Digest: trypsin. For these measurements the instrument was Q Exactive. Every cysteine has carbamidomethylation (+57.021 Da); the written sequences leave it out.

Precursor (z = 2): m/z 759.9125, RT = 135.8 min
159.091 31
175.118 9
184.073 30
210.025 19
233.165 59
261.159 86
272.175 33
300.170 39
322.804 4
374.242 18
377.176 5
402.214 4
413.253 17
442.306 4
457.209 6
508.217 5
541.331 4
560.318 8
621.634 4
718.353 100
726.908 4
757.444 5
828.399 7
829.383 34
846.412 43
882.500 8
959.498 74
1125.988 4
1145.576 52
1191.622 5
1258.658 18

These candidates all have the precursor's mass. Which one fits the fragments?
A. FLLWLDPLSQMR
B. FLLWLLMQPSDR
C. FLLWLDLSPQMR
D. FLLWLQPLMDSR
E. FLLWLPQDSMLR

D, FLLWLQPLMDSR.

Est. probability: 0.99
Marked peaks:
718.353 → y6
261.159 → b2
959.498 → y8
233.165 → a2
1145.576 → y9
846.412 → y7
300.170 → LW internal
829.383 → y7-NH3
272.175 → LW-CO internal
159.091 → immonium W
374.242 → b3
1258.658 → y10
413.253 → LLW internal
175.118 → y1
560.318 → b4
828.399 → y7-H2O
457.209 → PLMD internal
377.176 → y3
508.217 → y4